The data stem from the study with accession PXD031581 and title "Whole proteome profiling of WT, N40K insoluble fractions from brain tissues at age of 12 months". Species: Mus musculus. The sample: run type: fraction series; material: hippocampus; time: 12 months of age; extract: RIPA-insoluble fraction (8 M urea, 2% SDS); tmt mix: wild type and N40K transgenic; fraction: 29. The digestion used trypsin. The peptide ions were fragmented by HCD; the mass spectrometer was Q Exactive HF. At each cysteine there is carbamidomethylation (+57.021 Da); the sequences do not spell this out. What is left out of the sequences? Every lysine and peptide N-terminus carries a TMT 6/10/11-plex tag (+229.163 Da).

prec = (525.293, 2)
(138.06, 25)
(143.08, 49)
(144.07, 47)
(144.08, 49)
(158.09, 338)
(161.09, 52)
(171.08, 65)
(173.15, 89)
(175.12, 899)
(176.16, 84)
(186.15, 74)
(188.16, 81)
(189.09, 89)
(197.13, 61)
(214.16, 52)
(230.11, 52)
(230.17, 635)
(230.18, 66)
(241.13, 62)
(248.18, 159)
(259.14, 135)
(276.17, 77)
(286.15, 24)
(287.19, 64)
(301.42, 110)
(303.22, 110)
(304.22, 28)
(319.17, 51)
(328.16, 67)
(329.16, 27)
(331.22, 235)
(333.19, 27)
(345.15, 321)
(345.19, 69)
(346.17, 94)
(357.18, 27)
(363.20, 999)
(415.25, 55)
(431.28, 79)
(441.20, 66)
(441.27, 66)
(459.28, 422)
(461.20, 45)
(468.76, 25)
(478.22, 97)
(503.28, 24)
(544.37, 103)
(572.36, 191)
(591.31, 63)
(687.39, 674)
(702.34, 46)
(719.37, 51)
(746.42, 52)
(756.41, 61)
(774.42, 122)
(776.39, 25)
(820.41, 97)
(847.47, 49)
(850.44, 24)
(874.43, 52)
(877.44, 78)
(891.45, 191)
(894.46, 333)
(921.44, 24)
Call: TQLDSTR - high
PTMs: only the fixed ones | Molecular formula: C40[13C]4H77N12[15N]O16 | Theoretical neutral mass: 1048.5716 Da | From protein: Tektin-4 (Tekt4, Q149S1) | Protein positions: 95-101 | Organism: Mus musculus | Observed mass: 1048.571 Da | Order not fixed by the main ion series: none
Matched peaks: y1-NH3 (158.09), internal ST-CO (161.09), internal ST-H2O (171.08), y1 (175.12), internal ST (189.09), intact tag (230.17), y2-NH3 (259.14), y2 (276.17), a1 (303.22), b1 (331.22), y3-H2O (345.19), y3-NH3 (346.17), internal QLD (357.18), y3 (363.20), a2 (431.28), b2-H2O (441.27), b2 (459.28), y4-NH3 (461.20), y4 (478.22), a3 (544.37), b3 (572.36), y5 (591.31), b4 (687.39), y6-NH3 (702.34), y6 (719.37), a5 (746.42), b5-H2O (756.41), b5 (774.42)